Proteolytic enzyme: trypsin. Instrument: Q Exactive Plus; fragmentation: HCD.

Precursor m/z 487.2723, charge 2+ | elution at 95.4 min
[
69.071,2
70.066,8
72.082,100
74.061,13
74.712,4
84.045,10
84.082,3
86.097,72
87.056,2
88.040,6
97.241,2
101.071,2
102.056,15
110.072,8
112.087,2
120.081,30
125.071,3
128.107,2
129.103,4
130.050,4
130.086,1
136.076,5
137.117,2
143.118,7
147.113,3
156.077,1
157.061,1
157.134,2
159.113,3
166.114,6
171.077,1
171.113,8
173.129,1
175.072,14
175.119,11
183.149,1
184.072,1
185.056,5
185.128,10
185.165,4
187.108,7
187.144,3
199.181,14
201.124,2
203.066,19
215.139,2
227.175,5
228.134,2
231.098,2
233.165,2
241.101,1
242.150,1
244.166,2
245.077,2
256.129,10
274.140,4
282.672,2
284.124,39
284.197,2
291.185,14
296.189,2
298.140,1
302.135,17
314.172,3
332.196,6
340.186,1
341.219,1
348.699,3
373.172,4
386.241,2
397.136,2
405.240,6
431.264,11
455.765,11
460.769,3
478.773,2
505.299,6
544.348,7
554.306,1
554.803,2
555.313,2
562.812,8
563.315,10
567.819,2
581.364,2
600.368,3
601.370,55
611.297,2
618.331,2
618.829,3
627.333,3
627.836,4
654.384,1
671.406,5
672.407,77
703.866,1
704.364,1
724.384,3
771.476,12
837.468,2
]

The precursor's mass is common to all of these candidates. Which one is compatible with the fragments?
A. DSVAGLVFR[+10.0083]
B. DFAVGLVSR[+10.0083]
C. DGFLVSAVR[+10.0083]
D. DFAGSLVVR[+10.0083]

Candidate A.

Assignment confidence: 0.99
Matched peaks: 72.08: V immonium | 86.10: L/I immonium | 88.04: a1 | 120.08: F immonium | 143.12: int VA-CO | 159.11: int SV-CO | 171.11: int VA | 175.07: a2 | 185.06: b2-H2O | 185.13: y1 | 187.11: int SV | 203.07: b2 | 228.13: int VAG | 242.15: int AGL | 274.14: a3 | 284.12: b3-H2O | 302.14: b3 | 332.20: y2 | 341.22: int VAGL | 373.17: b4 | 386.24: y7++ | 431.26: y3 | 544.35: y4 | 601.37: y5 | 672.41: y6 | 771.48: y7